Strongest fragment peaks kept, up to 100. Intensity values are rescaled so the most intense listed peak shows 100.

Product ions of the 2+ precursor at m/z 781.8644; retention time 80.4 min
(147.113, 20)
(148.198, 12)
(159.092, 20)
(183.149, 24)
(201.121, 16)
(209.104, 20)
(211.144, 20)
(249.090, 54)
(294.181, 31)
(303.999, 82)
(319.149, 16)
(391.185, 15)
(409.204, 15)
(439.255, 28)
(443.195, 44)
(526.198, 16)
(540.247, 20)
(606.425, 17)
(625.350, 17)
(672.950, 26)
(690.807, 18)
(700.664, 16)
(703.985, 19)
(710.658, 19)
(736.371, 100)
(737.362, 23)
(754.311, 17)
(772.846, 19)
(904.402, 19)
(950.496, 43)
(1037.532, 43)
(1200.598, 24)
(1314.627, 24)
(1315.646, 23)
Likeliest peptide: M[Oxidation]TNYSTLPVMDFK (80%) / M[Oxidation]TNYSTIPVMDFK (15%)
Neutral mass: 1561.714 Da
Peak annotations, assuming the first: 736.371 [y6], 249.090 [b2], 443.195 [int PVMD], 1037.532 [y9], 950.496 [y8], 294.181 [y2], 1200.598 [y10], 1314.627 [y11], 183.149 [int LP-CO], 147.113 [y1], 211.144 [int LP], 540.247 [y4], 526.198 [b4], 409.204 [y3]

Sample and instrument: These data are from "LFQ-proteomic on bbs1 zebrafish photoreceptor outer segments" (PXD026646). Sample from Danio rerio. Experimental condition: material: photoreceptor outer segments (retina); genotype: bbs1 knockout; time: adult, 5 months; extract: sucrose gradient enriched outer segments. Digestion was done with trypsin. The instrument in this experiment was Q Exactive HF; ions were fragmented by HCD.